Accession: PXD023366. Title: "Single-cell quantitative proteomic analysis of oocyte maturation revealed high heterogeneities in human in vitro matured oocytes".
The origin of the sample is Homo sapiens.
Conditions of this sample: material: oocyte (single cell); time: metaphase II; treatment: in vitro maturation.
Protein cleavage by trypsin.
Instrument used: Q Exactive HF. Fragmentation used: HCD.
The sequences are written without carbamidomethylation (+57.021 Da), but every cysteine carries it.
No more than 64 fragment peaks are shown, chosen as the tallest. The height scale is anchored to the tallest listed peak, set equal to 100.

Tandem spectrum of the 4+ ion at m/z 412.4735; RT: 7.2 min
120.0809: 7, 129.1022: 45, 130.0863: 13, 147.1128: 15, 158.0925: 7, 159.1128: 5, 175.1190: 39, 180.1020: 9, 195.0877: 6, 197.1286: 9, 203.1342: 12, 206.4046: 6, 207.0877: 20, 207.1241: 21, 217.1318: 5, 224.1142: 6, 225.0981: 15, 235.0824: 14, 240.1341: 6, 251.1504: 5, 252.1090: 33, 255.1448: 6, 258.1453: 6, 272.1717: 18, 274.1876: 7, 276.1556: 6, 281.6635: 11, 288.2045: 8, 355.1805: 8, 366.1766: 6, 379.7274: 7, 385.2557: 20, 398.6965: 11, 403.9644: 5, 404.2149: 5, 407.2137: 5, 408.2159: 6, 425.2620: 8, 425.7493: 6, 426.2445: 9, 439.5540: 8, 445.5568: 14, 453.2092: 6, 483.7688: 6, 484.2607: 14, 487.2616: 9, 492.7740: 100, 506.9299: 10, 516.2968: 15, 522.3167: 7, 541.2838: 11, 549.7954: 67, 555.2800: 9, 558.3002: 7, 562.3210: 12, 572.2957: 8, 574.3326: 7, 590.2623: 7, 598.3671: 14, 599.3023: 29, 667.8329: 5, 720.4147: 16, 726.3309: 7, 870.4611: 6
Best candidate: KALHSDRPPSASQPR
Chance of being right: 0.99
Modifications: none | Intensity explained: 32% | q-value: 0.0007 | Residues whose order the peaks leave open: A2-L3, S5-S10, S12-Q13
Annotation:
120.0809: 7 [n/a], 129.1022: 45 [n/a], 130.0863: 13 [n/a], 147.1128: 15 [n/a], 158.0925: 7 [y1-17], 159.1128: 5 [n/a], 175.1190: 39 [y1], 180.1020: 9 [n/a], 195.0877: 6 [n/a], 197.1286: 9 [n/a], 203.1342: 12 [n/a], 206.4046: 6 [n/a], 207.0877: 20 [n/a], 207.1241: 21 [n/a], 217.1318: 5 [b4-17^2], 224.1142: 6 [n/a], 225.0981: 15 [n/a], 235.0824: 14 [n/a], 240.1341: 6 [n/a], 251.1504: 5 [n/a], 252.1090: 33 [n/a], 255.1448: 6 [y2-17], 258.1453: 6 [n/a], 272.1717: 18 [y2], 274.1876: 7 [n/a], 276.1556: 6 [n/a], 281.6635: 11 [n/a], 288.2045: 8 [n/a], 355.1805: 8 [n/a], 366.1766: 6 [n/a], 379.7274: 7 [n/a], 385.2557: 20 [n/a], 398.6965: 11 [n/a], 403.9644: 5 [n/a], 404.2149: 5 [n/a], 407.2137: 5 [n/a], 408.2159: 6 [prec-17^4], 425.2620: 8 [n/a], 425.7493: 6 [n/a], 426.2445: 9 [n/a], 439.5540: 8 [n/a], 445.5568: 14 [y12^3], 453.2092: 6 [internal LHSD], 483.7688: 6 [n/a], 484.2607: 14 [n/a], 487.2616: 9 [y4], 492.7740: 100 [b9-18^2], 506.9299: 10 [y14^3], 516.2968: 15 [n/a], 522.3167: 7 [n/a], 541.2838: 11 [n/a], 549.7954: 67 [n/a], 555.2800: 9 [n/a], 558.3002: 7 [y5], 562.3210: 12 [n/a], 572.2957: 8 [b11-17^2], 574.3326: 7 [n/a], 590.2623: 7 [n/a], 598.3671: 14 [n/a], 599.3023: 29 [y11^2], 667.8329: 5 [y12^2], 720.4147: 16 [n/a], 726.3309: 7 [n/a], 870.4611: 6 [n/a]